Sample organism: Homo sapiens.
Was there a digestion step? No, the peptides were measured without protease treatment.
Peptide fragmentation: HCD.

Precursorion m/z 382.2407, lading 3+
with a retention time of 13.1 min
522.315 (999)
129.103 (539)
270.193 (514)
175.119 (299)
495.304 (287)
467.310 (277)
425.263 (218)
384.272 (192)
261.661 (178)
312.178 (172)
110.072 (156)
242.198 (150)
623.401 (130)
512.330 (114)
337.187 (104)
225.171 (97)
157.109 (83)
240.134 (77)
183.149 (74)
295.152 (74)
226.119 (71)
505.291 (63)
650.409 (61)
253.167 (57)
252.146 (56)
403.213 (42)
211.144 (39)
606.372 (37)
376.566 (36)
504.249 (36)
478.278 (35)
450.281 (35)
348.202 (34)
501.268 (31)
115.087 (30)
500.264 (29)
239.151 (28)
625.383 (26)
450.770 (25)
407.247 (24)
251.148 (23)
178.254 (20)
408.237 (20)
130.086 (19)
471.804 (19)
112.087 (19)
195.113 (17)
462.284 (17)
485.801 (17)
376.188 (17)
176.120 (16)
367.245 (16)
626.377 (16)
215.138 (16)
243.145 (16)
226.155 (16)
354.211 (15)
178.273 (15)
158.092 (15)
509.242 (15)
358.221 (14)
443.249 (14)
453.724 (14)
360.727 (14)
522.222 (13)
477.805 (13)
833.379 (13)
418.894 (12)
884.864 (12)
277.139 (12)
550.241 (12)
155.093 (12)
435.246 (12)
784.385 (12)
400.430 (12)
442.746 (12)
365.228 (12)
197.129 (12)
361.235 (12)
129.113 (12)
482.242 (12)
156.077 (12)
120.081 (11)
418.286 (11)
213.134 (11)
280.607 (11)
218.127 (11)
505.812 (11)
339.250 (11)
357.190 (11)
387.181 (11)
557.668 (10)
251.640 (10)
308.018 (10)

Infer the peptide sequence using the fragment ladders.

The neutral mass of the precursor (m/z 382.2407, 3+) is 1143.700 Da.

y ions read from the C-terminal end; the starting point is water plus a proton (19.018):
y1 175.119: +156.101 = R
y2 312.178: +137.059 = H
y3 425.263: +113.085 = L/I
y4 522.315: +97.052 = P
y5 650.409: +128.094 = K
How far from the last y ion to MH+? 494.30 = a gap that this step does not resolve

b series read N-terminus first; origin at a proton (1.007):
b2 270.193: +269.186 = a gap that fits L/I + R (order open)
b3 367.245: +97.052 = P
b4 495.304: +128.059 = Q
b5 623.401: +128.097 = K

Partial sequence: [gap 269.186]PQKPLHR. L = Leu or Ile.

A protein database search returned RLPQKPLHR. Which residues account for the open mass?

- RL: calculated 269.185, observed 269.186
Its calculated mass is 1143.699 Da, and the precursor gives 1143.700.

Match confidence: 99%
Fragment ions: 522.315: y4, 270.193: b2, 175.119: y1, 495.304: b4, 467.310: a4, 425.263: y3, 261.661: y4²⁺, 312.178: y2, 110.072: immonium H, 242.198: a2, 623.401: b5, 157.109: y1-H2O, 183.149: int(LP-CO), 295.152: y2-NH3, 226.119: int(PQ), 505.291: y4-NH3, 650.409: y5, 253.167: b2-NH3, 211.144: int(LP), 606.372: b5-NH3, 376.566: prec-NH3³⁺, 478.278: b4-NH3, 348.202: int(PLH), 239.151: b4-H2O²⁺, 251.148: int(LH), 408.237: y3-NH3, 112.087: immonium R-NH3, 485.801: b8²⁺, 176.120: y1 M+1, 367.245: b3, 226.155: int(KP), 354.211: int(PQK), 158.092: y1-NH3, 360.727: b6²⁺, 129.113: a1, 213.134: y3²⁺, 339.250: a3